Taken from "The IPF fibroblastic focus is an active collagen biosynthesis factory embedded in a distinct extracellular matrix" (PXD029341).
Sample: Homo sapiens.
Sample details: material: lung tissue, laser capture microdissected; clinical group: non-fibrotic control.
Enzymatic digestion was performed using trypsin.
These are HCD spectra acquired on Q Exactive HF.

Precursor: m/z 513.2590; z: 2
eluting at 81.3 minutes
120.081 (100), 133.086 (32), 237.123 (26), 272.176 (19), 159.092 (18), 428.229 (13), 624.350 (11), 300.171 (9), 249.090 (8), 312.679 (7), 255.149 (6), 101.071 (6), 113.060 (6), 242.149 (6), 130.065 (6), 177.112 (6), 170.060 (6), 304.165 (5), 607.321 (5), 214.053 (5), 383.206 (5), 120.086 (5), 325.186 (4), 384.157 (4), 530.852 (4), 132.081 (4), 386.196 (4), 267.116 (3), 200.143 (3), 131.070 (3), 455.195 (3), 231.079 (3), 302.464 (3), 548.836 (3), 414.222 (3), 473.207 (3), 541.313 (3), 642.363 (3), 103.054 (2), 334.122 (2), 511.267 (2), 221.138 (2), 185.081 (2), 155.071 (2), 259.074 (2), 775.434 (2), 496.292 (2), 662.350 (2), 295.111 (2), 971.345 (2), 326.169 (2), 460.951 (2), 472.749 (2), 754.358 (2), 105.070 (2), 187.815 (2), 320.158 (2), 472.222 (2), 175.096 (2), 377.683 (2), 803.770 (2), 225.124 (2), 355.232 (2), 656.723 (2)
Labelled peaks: 101.071 is immonium Q, 120.081 is immonium F, 159.092 is immonium W, 231.079 is internal-TM[Oxidation]-H2O, 237.123 is y(2), 242.149 is internal-LQ, 249.090 is internal-TM[Oxidation], 267.116 is internal-M[Oxidation]F-CO, 272.176 is a(2), 295.111 is internal-M[Oxidation]F, 300.171 is b(2), 320.158 is y(3)-CH4SO, 355.232 is internal-LQL, 384.157 is y(3), 428.229 is b(3), 541.313 is b(4), 624.350 is b(5)-H2O, 642.363 is b(5), 662.350 is y(6)-CH4SO, 775.434 is y(7)-CH4SO
Suggested sequence: WLQLTM[Oxidation]FA - 98%
Modified residues: oxidation on M6
Precursor error: -1.7 ppm
Matched intensity: 58%
Bonds covered: 5 of 7
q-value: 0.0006
Organism: Homo sapiens
Measured neutral mass: 1024.503 Da
Residues whose order the peaks leave open: W1-L2, F7-A8